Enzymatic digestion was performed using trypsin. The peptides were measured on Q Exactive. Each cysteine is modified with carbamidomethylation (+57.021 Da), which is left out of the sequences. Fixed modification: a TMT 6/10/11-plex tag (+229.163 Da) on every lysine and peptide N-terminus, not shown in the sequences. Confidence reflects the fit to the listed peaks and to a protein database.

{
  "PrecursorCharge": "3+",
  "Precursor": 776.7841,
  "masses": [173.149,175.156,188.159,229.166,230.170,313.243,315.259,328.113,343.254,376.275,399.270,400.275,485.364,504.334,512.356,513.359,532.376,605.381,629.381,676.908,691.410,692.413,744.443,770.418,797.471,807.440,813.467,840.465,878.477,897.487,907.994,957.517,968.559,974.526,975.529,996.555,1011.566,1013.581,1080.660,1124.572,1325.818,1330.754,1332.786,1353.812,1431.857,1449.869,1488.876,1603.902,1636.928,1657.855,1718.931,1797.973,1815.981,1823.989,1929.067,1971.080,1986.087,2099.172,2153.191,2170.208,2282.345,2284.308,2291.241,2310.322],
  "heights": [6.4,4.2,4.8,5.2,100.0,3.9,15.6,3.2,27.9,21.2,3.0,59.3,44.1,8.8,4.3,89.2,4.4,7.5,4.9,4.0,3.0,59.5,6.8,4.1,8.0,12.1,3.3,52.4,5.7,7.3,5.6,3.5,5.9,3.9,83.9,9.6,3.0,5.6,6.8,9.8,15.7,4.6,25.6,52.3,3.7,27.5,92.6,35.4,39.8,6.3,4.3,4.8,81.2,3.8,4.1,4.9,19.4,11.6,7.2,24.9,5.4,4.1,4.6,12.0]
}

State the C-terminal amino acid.
Lysine, symbol K.

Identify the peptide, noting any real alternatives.
LGIPDDGVKPADSTQK (99%)

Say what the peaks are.
230.170 intact tag
315.259 a1
328.113 int(PDD)
343.254 b1
376.275 y1
400.275 b2
485.364 a3
504.334 y2
513.359 b3
605.381 y3
629.381 int(DGVK)
692.413 y4
807.440 y5
840.465 b6
878.477 y6
897.487 b7
957.517 y7-18
968.559 a8
975.529 y7
996.555 b8
1325.818 a9
1332.786 y8
1353.812 b9
1431.857 y9
1488.876 y10
1603.902 y11
1636.928 b12
1718.931 y12
1797.973 y13-18
1815.981 y13
1929.067 y14
1986.087 y15